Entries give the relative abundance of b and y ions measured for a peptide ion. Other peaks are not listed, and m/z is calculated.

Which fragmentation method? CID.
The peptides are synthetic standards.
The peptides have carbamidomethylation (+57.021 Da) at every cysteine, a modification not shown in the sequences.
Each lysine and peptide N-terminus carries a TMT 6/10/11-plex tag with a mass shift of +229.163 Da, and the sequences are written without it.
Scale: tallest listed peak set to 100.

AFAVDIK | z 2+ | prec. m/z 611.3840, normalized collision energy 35
301.21 15 b1+
376.28 16 y1+
448.28 18 b2+
489.36 100 y2+
519.31 26 b3+
604.39 13 y3+
618.38 8 b4+
703.46 15 y4+
733.41 97 b5+
774.49 18 y5+
846.49 8 b6+
921.56 21 y6+

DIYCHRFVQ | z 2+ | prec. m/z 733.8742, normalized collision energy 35
246.14 1 y2+
345.20 54 b1+
393.21 2 y3+
458.28 23 b2+
459.72 6 b5++
505.24 2 y7++
537.77 54 b6++
549.31 11 y4+
561.78 4 y8++
611.31 58 b7++
621.34 23 b3+
660.84 100 b8++
686.37 22 y5+
781.38 22 b4+
846.40 23 y6+
918.43 15 b5+
1009.47 37 y7+
1074.54 1 b6+
1122.55 53 y8+
1221.60 3 b7+
1320.67 3 b8+

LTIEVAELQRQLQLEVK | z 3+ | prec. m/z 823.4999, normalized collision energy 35
302.70 2 y3++
343.25 20 b1+
359.24 2 y4++
376.28 42 y1+
444.30 17 b2+
475.34 32 y2+
557.39 11 b3+
604.39 36 y3+
621.89 9 y8++
685.92 6 y9++
686.43 41 b4+
691.91 26 b10++
717.47 36 y4+
742.46 55 y10++
755.94 14 b11++
785.50 29 b5+
806.98 9 y11++
812.49 11 b12++
842.50 12 y12++
845.53 12 y5+
856.53 27 b6+
876.51 52 b13++
892.04 24 y13++
933.06 11 b14++
956.56 38 y14++
958.61 15 y6+
985.58 36 b7+
997.58 64 b15++
1013.10 35 y15++
1047.11 24 b16++
1063.62 100 y16++
1086.67 12 y7+
1098.66 12 b8+
1226.72 8 b9+
1510.88 2 b11+
1623.96 3 b12+
1752.02 3 b13+
1865.11 3 b14+